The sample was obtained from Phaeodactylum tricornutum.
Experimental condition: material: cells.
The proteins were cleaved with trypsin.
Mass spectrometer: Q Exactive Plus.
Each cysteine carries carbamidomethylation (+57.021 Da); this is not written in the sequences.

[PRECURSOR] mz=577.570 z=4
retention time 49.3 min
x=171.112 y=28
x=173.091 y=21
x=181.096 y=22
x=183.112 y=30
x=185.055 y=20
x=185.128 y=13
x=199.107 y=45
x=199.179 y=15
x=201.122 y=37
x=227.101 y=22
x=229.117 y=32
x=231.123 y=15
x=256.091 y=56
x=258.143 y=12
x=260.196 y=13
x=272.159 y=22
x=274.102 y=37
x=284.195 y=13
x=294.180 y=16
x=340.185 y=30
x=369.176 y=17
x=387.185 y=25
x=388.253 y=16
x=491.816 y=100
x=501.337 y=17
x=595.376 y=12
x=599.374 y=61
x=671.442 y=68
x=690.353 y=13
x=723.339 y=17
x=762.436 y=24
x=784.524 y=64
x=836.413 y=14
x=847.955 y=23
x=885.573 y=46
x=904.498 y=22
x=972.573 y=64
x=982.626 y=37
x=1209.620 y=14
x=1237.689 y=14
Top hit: LDSAILAEEKHQPLYPELIK [good, 90%]
Chemical formula: C106H171N25O32; Monoisotopic mass: 2306.2522 Da; Share of listed intensity explained: 41%; Backbone bonds with an ion: 9 of 19; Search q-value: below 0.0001; Source protein: Adenosine kinase (PHATRDRAFT_51242, B7GCE4); Position in protein: 34-53; Protein's organism: Phaeodactylum tricornutum; Observed mass: 2306.251 Da
What each peak is: 201.122 -> a_2, 229.117 -> b_2, 256.091 -> internal DSA-H2O, 260.196 -> y_2, 272.159 -> internal SAI, 274.102 -> internal DSA, 340.185 -> internal PEL, 369.176 -> b_4-H2O, 387.185 -> b_4, 599.374 -> y_5, 762.436 -> y_6, 847.955 -> y_14++, 904.498 -> y_15++, 972.573 -> y_8, 1237.689 -> y_10
Likely also present: TAPTIGIILQK (2+, m/z 577.86): 173.091 -> b_2, 388.253 -> y_3, 501.337 -> y_4, 671.442 -> y_6, 784.524 -> y_7, 885.573 -> y_8, 982.626 -> y_9